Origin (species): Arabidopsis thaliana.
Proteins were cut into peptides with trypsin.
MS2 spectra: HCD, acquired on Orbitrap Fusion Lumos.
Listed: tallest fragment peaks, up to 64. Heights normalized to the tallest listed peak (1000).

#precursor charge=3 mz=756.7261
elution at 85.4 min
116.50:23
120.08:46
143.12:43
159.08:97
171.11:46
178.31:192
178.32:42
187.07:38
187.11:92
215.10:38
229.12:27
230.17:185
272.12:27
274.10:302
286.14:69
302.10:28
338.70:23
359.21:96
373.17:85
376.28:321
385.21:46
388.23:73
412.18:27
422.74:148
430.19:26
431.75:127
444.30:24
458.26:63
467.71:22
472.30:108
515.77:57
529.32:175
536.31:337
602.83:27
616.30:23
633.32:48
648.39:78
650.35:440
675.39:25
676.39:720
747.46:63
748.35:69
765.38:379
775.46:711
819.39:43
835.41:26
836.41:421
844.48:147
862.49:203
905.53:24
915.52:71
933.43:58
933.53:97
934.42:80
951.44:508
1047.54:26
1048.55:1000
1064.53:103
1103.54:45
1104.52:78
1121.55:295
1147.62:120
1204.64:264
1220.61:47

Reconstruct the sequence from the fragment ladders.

Neutral mass 2267.156 Da (precursor m/z 756.7261, 3+).

y ladder (C-terminus first), start = water + proton (19.018):
y1 376.28: +357.26 = K(+229.16)
y2 536.31: +160.03 = C(+57.02)
y3 650.35: +114.04 = N
y4 765.38: +115.03 = D
y5 836.41: +71.03 = A
y6 951.44: +115.03 = D
y7 1064.53: +113.09 = L/I
y8 1121.55: +57.02 = G
y9 1220.61: +99.06 = V
Remainder from the last y ion to MH+: 1047.55 = unidentified residues

b ladder from the N-terminus, baseline proton = 1.007:
b1 359.21: +358.20 = E with the terminal +229.16
b2 472.30: +113.09 = L/I
b3 529.32: +57.02 = G
b4 676.39: +147.07 = F
b5 775.46: +99.07 = V
b6 862.49: +87.03 = S
b7 933.53: +71.04 = A
b8 1048.55: +115.02 = D
b9 1147.62: +99.07 = V
b10 1204.64: +57.02 = G

The peptide matched here is [TMT6plex]-EIGFVSADVGLDADNC[Carbamidomethyl]K[TMT6plex]; its mass is calculated as 2267.151 Da. Telling L from I takes more than these masses.

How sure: 0.99
Fragment annotation: y1 at 376.28 | y2 at 536.31 | y3 at 650.35 | y4 at 765.38 | y5 at 836.41 | y6 at 951.44 | y7 at 1064.53 | y8 at 1121.55 | y9 at 1220.61 | b1 at 359.21 | b2 at 472.30 | b3 at 529.32 | b4 at 676.39 | b5 at 775.46 | b6 at 862.49 | b7 at 933.53 | b8 at 1048.55 | b9 at 1147.62 | b10 at 1204.64 | y3-NH3 at 633.32 | y4-NH3 at 748.35 | y5-NH3 at 819.39 | y6-H2O at 933.43 | y6-NH3 at 934.42 | y6-NH3++ at 467.71 | y8-H2O at 1103.54 | y8-NH3 at 1104.52 | b6-H2O at 844.48 | b7-H2O at 915.52 | a2 at 444.30 | a4 at 648.39 | a5 at 747.46 | a7 at 905.53 | int. IG-CO at 143.12 | int. SA at 159.08 | int. IG at 171.11 | int. AD at 187.07 | int. VS at 187.11 | int. DV at 215.10 | int. LD at 229.12 | int. DVG at 272.12 | int. SAD at 274.10 | int. ADV at 286.14 | int. DAD at 302.10 | int. VSAD at 373.17 | int. DVGL at 385.21 | imm. F at 120.08 | intact tag at 230.17